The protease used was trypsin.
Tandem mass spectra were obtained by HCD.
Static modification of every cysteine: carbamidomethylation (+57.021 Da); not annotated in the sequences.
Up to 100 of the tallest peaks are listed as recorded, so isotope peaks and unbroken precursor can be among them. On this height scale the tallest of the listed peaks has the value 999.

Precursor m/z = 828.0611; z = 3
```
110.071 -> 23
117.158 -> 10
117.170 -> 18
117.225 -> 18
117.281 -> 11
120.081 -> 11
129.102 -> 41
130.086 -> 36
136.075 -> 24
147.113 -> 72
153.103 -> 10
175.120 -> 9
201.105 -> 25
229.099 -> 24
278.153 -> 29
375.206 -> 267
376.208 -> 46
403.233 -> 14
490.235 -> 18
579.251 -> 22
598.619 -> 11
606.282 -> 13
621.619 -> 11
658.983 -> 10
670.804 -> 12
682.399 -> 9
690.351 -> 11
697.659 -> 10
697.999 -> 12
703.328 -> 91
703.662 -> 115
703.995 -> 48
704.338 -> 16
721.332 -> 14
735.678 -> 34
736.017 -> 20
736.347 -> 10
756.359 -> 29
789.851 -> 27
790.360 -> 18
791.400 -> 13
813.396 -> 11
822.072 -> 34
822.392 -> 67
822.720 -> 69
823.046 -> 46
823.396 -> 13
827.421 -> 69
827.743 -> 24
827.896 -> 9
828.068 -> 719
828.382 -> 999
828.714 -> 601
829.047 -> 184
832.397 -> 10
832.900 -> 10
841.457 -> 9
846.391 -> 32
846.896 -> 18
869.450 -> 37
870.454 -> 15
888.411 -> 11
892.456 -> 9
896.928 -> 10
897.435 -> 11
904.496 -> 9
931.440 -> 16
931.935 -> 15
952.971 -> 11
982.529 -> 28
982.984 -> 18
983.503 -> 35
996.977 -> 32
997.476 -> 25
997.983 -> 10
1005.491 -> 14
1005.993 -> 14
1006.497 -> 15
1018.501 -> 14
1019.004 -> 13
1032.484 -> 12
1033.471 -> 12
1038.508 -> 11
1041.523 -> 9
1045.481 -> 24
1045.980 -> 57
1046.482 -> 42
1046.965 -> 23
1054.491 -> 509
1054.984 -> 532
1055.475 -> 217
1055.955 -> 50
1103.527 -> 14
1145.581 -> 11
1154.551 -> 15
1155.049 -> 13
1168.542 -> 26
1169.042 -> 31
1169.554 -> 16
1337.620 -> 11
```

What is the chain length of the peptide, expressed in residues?
A total of 21 residues.

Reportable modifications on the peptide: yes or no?
Negative.

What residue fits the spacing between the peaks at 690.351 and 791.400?
The difference is 101.049, which corresponds to threonine (T), residue mass 101.048.

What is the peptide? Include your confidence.
SYRGDREAFEETHLTSLDPMK
ID confidence: 0.99

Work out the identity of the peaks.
{"110.071": "immonium H", "120.081": "immonium F", "129.102": "y1-H2O", "130.086": "y1-NH3", "136.075": "immonium Y", "147.113": "y1", "201.105": "internal PM-CO", "229.099": "internal PM", "278.153": "y2", "375.206": "y3", "376.208": "y3+i", "490.235": "y4", "579.251": "b5", "606.282": "b10²⁺", "670.804": "b11²⁺", "690.351": "y6", "721.332": "b12²⁺", "789.851": "b13²⁺", "790.360": "b13²⁺+i", "791.400": "y7", "822.072": "precursor-H2O³⁺", "822.392": "precursor-NH3³⁺", "822.720": "precursor-NH3³⁺+i", "828.068": "precursor³⁺", "846.391": "b14²⁺", "846.896": "b14²⁺+i", "888.411": "b15-NH3²⁺", "896.928": "b15²⁺", "897.435": "b15²⁺+i", "904.496": "y8", "931.440": "b16-H2O²⁺", "931.935": "b16-H2O²⁺+i", "996.977": "b17²⁺", "997.476": "b17²⁺+i", "997.983": "b17²⁺+2i", "1038.508": "y18²⁺", "1041.523": "y9", "1045.481": "b18-H2O²⁺", "1045.980": "b18-NH3²⁺", "1046.482": "b18-NH3²⁺+i", "1054.491": "b18²⁺", "1054.984": "b18²⁺+i", "1168.542": "b20²⁺", "1169.042": "b20²⁺+i"}

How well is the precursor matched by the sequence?
The calculated m/z comes out at 828.0604, for an error of +0.8 ppm.

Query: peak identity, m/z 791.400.
m/z: 791.400 | Ion: y7 | Description: the last 7 residues (TSLDPMK), charge 1+

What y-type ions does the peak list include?
y1, y2, y3, y4, y6, y7, y8, y9 and y18.